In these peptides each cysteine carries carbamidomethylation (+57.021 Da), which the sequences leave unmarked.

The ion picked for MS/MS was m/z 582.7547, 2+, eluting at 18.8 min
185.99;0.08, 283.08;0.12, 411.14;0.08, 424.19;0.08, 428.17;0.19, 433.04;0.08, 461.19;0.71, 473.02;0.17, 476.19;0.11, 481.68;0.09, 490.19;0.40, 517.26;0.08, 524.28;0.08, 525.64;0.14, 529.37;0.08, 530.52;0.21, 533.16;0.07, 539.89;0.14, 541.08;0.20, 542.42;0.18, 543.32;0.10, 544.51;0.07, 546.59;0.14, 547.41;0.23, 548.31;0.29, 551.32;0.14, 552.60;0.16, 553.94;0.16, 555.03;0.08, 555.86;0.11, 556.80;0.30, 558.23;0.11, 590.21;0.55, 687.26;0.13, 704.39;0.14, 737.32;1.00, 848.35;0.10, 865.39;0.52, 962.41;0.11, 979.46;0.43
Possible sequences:
1. NANQFEGNDR: 99%
Mods: none
Elemental formula: C46H69N17O19
Matched intensity: 61%
Bond coverage: 6 of 9
Protein: Glutamate receptor 1 (Gria1, P19490)
Position in protein: 425-434
Measured neutral mass: 1163.495 Da
Residues the ladder does not order: G7-R10
Matched peaks: 185.99 (b2), 283.08 (b3-NH3), 411.14 (b4-NH3), 424.19 (y7-H2O++), 428.17 (b4), 433.04 (y7++), 461.19 (y4), 490.19 (y8++), 525.64 (y9++), 558.23 (b5-NH3), 590.21 (y5), 687.26 (b6-NH3), 704.39 (b6), 737.32 (y6), 848.35 (y7-NH3), 865.39 (y7), 962.41 (y8-NH3 or a9), 979.46 (y8)

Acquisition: The sample is from Rattus norvegicus. Recorded for this sample: material: brain membranes; extract: affinity purified protein complexes, in-gel tryptic digest. The protease here was trypsin. Data were collected on LTQ Orbitrap Elite. Fragments were measured at unit resolution, so match them within 0.5 m/z.